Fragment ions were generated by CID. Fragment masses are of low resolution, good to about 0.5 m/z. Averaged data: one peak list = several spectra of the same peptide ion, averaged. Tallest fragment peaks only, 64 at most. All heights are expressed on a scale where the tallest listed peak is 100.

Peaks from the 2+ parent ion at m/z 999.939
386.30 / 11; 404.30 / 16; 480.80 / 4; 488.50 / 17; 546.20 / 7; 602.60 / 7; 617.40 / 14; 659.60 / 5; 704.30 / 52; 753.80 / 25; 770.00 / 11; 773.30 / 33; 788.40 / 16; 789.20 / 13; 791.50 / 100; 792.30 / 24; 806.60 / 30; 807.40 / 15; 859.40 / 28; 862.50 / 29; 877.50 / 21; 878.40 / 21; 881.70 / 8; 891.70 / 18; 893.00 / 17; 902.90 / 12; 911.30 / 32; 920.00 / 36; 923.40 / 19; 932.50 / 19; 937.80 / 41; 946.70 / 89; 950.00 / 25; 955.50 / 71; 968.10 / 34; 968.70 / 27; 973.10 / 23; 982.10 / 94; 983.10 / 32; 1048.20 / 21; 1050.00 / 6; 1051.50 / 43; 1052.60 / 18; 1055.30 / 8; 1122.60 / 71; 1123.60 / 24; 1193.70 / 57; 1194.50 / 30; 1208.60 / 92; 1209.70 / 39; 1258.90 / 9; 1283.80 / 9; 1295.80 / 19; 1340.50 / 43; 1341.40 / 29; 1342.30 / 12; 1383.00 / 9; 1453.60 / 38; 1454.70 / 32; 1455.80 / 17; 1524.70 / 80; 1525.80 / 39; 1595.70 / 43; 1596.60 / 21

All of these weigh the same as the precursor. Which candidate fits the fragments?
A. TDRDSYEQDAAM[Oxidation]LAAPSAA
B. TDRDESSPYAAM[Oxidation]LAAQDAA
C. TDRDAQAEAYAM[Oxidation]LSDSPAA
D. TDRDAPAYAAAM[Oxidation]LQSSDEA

B, sequence TDRDESSPYAAM[Oxidation]LAAQDAA. Matches (b and y ions) = 5 for A, 23 for B, 7 for C and 4 for D.

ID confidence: confident
Marked peaks:
  386.30 y4-18
  404.30 y4
  546.20 y6
  617.40 b5
  659.60 y7
  704.30 b6
  773.30 b7-18
  788.40 y8-18
  791.50 b7
  806.60 y8
  807.40 y8 isotope
  859.40 y9-18
  862.50 b16^2+
  877.50 y9
  920.00 b17^2+
  955.50 b18^2+
  1051.50 b9
  1052.60 b9 isotope
  1122.60 b10
  1123.60 b10 isotope
  1193.70 b11
  1194.50 b11 isotope
  1208.60 y12
  1209.70 y12 isotope
  1295.80 y13
  1340.50 b12
  1341.40 b12 isotope
  1453.60 b13
  1454.70 b13 isotope
  1524.70 b14
  1525.80 b14 isotope
  1595.70 b15
  1596.60 b15 isotope